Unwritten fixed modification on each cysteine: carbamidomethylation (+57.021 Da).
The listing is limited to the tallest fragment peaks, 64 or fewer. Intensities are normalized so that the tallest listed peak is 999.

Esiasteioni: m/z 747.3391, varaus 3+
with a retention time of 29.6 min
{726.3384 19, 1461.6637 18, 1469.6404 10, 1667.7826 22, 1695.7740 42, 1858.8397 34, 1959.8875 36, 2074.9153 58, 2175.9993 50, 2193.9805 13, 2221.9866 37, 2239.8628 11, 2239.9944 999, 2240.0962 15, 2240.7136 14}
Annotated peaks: 1469.6404 [y11] | 1461.6637 [b12] | 1695.7740 [b14 +PH] | 1858.8397 [b15 +Y] | 1959.8875 [b16 +T] | 2074.9153 [b17 +D] | 1667.7826 [a14] | 2239.9944 [precursor]
Potential peptides: {"GTPTREEIRCM[Oxidation]NPHYTDF": 0.90}
Mods: oxidation on M11 | Monoisotopic mass: 2238.9786 Da | Mass error: +7.5 ppm | Explained intensity: 89% | Backbone bonds with an ion: 6 of 17 | Order taken from the database: G1-E7, I8-N12, P13-H14

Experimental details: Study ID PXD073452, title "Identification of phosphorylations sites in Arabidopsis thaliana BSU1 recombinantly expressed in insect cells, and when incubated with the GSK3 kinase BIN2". organism=Arabidopsis thaliana. For digestion, chymotrypsin was used.